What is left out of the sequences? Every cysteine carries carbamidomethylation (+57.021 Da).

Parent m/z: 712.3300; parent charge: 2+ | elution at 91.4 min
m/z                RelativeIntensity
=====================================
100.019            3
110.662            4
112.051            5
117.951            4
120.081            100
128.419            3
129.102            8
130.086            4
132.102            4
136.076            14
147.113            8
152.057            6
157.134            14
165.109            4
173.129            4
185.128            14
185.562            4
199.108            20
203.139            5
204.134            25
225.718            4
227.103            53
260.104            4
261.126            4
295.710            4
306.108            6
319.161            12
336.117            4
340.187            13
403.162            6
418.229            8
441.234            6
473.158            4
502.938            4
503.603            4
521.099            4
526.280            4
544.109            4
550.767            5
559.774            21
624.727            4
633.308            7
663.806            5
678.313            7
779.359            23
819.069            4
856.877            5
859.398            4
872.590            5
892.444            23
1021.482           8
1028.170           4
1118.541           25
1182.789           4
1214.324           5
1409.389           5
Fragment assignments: 147.113 [y1 +K]; 204.134 [y2 +G]; 319.161 [y3 +D]; 418.229 [y4 +V]; 678.313 [y6 +ME]; 779.359 [y7 +T]; 892.444 [y8 +L]; 1021.482 [y9 +E]; 1118.541 [y10 +P]; 559.774 [y10^2]; 633.308 [y11^2 +F]; 306.108 [b2 +[Carbamyl]-DF]; 403.162 [b3 +P]; 129.102 [y1-H2O]; 130.086 [y1-NH3]; 550.767 [y10-H2O^2]; 199.108 [int. PE-CO]; 227.103 [int. PE]; 340.187 [int. PEL]; 441.234 [int. PELT]; 120.081 [immonium F]
Proposed sequence: [Carbamyl]-DFPELTMEVDGK
Confidence: fairly confident, 90%
Not ruled out: none in contention
Elemental formula: C61H94N14O23S | Theoretical neutral mass: 1422.6337 Da | Mass error: +8.2 ppm | Matched intensity: 69% | Bond coverage: 10 of 11 | Protein: V-type proton ATPase catalytic subunit A (ATP6V1A, P38606) | Location: 290-301 | Species: Homo sapiens | Measured neutral mass: 1422.645 Da | Residues whose order the peaks leave open: M7-E8

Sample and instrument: In terms of species, the sample is from Homo sapiens. Conditions of this sample: method: Q Exactive. Proteolytic enzyme: trypsin. The peptide ions were fragmented by HCD.